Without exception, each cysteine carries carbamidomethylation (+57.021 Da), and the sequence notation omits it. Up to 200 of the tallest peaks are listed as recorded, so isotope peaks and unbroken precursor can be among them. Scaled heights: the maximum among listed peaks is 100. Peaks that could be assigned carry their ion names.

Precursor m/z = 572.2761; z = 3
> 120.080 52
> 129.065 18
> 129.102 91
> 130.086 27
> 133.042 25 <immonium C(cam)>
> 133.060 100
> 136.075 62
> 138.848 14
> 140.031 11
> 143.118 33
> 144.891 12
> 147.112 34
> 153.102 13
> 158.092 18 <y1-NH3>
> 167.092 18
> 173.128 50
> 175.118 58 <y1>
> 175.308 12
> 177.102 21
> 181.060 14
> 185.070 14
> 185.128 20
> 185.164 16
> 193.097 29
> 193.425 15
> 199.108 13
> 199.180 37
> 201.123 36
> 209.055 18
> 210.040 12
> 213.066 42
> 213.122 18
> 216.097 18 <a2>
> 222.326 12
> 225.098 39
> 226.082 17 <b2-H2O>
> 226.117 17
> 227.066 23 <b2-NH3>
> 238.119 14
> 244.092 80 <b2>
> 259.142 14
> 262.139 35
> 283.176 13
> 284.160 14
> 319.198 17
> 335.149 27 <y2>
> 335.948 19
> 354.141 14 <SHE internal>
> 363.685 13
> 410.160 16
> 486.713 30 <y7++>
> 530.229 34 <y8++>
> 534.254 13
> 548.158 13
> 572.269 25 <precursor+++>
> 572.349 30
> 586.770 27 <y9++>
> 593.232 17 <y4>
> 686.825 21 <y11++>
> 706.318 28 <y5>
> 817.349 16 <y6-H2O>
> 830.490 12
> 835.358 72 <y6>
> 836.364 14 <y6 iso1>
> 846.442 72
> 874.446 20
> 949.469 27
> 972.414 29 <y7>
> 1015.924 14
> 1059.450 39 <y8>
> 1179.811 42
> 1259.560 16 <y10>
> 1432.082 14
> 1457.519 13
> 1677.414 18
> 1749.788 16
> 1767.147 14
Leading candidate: DQVLSLSHEIEECR (very high)
PTMs: only the fixed ones; Elemental formula: C70H115N21O27S; Precursor error: +4.2 ppm; Intensity explained: 32%; Cleavages seen: 11 of 13; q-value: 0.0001; Residues whose order the peaks leave open: D1-Q2

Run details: The sample was taken from Homo sapiens. Proteolytic enzyme: trypsin. Instrument: Q Exactive HF, HCD.